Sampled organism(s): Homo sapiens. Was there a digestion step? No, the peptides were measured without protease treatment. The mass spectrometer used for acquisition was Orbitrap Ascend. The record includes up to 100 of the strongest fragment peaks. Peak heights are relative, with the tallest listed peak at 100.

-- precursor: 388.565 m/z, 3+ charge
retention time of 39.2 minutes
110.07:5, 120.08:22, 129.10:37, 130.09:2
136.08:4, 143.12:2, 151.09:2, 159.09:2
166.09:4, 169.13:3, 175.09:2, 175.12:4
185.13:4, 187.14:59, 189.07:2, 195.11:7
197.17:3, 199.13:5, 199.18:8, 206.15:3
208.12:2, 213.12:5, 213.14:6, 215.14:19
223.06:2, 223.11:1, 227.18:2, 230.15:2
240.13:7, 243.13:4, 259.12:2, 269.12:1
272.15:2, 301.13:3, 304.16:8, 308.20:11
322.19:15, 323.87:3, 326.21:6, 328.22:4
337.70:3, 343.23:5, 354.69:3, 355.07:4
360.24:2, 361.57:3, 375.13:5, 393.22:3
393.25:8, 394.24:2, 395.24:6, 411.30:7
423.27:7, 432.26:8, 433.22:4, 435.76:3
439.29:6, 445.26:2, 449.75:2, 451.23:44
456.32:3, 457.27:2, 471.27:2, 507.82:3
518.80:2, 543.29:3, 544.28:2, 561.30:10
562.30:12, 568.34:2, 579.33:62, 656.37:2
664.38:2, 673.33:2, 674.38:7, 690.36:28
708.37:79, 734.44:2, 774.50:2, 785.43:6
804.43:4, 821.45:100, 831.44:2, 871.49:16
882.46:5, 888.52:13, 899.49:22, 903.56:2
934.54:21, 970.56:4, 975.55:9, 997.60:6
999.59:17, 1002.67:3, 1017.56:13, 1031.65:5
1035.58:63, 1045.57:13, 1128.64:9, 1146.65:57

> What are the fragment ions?
166.09,y1 +F
322.19,y2 +R
451.23,y3 +E
579.33,y4 +K
708.37,y5 +E
354.69,y5++
821.45,y6 +I
934.54,y7 +L
1035.58,y8 +T
230.15,b2 +KT
343.23,b3 +L
456.32,b4 +I
433.22,y3-H2O
562.30,y4-NH3
690.36,y5-H2O
804.43,y6-NH3
213.12,b2-NH3
326.21,b3-NH3
439.29,b4-NH3
568.34,b5-NH3
187.14,int(TL-CO)
199.18,int(LI-CO)
215.14,int(TL)
227.18,int(LI)
243.13,int(IE)
328.22,int(TLI)
457.27,int(TLIE)
543.29,int(EKER)
120.08,immonium F

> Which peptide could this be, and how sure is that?
KTLIEKERF [0.99]

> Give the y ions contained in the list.
y1, y2, y3, y4, y5, y6, y7 and y8.

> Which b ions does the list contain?
b2, b3 and b4.

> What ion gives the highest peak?
The peak at m/z 821.45 is the ion y6, which here means the last 6 residues (IEKERF), charge 1+.

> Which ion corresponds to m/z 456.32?
The identity of the m/z 456.32 peak is b4: the first 4 residues (KTLI), charge 1+.